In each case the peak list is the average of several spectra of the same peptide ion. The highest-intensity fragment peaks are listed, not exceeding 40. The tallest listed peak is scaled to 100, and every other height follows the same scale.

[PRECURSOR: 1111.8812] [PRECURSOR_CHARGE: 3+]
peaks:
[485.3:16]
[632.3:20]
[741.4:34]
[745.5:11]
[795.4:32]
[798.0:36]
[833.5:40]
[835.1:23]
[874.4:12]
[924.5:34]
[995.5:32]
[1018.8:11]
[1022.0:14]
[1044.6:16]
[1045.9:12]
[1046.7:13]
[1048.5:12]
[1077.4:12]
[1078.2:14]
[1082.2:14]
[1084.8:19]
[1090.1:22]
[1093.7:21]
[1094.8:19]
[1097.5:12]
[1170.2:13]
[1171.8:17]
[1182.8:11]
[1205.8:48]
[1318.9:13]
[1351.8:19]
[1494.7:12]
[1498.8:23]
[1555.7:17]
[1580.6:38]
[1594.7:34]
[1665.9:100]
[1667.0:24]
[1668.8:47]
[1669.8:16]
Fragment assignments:
485.3,y3
632.3,y4
741.4,b11(2+)
795.4,y5
798.0,b12(2+)
833.5,b13(2+)
835.1,y14(2+)
924.5,y6
995.5,y7
1078.2,b18(2+)
1170.2,b20(2+)
1205.8,b21(2+)
1351.8,b23(2+)
1498.8,b25(2+)
1580.6,b26(2+)
1665.9,b13
1667.0,b13 isotope
1668.8,y14
1669.8,y14 isotope
Peptide candidates:
  (+304.21)-ETADSPATLQYLAPYTGAALAEYFM(+15.99)YR | 90%
PTMs: an iTRAQ 8-plex tag on the N-terminus and oxidation on M25; Molecular formula: C145[13C]7H225N34[15N]O47S; Bond coverage: 11 of 26; Protein: ATP synthase subunit alpha, chloroplastic (atpA, P56757); Residues: 227-253; Species: Arabidopsis thaliana

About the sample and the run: Sampled organism(s): Arabidopsis thaliana. Fragmentation was done with CID. Fragment tolerance: 0.5 m/z.